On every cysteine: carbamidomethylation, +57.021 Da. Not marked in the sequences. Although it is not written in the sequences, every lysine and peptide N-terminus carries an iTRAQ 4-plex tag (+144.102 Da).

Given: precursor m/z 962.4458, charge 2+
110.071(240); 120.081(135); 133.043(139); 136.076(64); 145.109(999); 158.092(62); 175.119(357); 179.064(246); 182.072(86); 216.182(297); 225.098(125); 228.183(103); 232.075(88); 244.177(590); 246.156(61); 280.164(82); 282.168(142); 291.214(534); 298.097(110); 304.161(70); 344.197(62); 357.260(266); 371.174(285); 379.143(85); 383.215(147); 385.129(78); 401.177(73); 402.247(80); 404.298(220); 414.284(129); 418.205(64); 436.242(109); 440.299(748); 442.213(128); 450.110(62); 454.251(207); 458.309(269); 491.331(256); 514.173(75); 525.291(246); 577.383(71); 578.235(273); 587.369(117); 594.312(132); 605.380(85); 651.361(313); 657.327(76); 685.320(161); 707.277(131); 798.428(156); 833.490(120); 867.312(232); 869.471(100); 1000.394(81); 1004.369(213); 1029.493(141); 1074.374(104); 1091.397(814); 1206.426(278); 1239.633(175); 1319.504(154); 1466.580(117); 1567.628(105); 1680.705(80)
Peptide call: VLTFLDSHCECNER - 99%
Modifications: only the fixed ones; Error: +1.8 ppm; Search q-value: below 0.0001; Protein: Polypeptide N-acetylgalactosaminyltransferase 2 (Galnt2, Q6PB93); Position in protein: 218-231; Taxon: Mus musculus; Measured neutral mass: 1922.877 Da
Peak identities: 175.12 [y1]; 304.16 [y2]; 418.21 [y3]; 578.24 [y4]; 707.28 [y5]; 867.31 [y6]; 1004.37 [y7]; 1091.40 [y8]; 1206.43 [y9]; 1319.50 [y10]; 1466.58 [y11]; 1567.63 [y12]; 1680.71 [y13]; 244.18 [b1]; 357.26 [b2]; 458.31 [b3]; 605.38 [b4]; 833.49 [b6]; 158.09 [y1-NH3]; 401.18 [y3-NH3]; 1074.37 [y8-NH3]; 440.30 [b3-H2O]; 587.37 [b4-H2O]; 216.18 [a1]; 577.38 [a4]; 225.10 [internal SH]; 298.10 [internal HC]; 385.13 [internal SHC]; 450.11 [internal CEC]; 514.17 [internal SHCE]; 110.07 [imm H]; 120.08 [imm F]; 133.04 [imm C(cam)]; 145.11 [whole tag]

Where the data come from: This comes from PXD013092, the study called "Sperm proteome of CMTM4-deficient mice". The sample was taken from Mus musculus. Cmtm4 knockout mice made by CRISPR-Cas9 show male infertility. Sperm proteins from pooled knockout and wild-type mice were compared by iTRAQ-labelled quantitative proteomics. Experimental condition: material: sperm; itraq mix: Cmtm4 knockout and wild type. Proteins were cut into peptides with trypsin. Acquisition was done on Q Exactive.